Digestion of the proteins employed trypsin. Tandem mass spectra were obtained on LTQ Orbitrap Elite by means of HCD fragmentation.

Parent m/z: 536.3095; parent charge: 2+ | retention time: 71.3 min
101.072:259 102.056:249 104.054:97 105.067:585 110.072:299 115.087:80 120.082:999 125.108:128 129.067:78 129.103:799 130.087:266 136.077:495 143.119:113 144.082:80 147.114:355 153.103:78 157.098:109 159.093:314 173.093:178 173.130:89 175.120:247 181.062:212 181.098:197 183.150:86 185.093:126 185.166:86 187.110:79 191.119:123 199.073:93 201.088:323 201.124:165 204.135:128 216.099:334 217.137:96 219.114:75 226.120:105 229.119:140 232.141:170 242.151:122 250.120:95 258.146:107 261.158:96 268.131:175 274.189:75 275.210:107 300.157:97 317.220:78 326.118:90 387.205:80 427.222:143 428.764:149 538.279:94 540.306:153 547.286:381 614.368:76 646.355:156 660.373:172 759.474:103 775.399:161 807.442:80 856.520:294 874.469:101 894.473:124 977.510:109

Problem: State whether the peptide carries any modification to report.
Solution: None.

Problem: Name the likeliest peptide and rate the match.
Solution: SQPSIELLGK
Estimated probability: 0.99

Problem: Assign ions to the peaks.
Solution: imm(Q) (101.072) | imm(E) (102.056) | y1-H2O (129.103) | y1-NH3 (130.087) | y1 (147.114) | y2-NH3 (187.110) | b2-NH3 (199.073) | y2 (204.135) | b2 (216.099) | y3 (317.220) | y8++ (428.764) | y8 (856.520)

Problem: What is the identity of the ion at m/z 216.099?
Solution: The ion b2 gives the peak at m/z 216.099; it corresponds to the first 2 residues (SQ), charge 1+.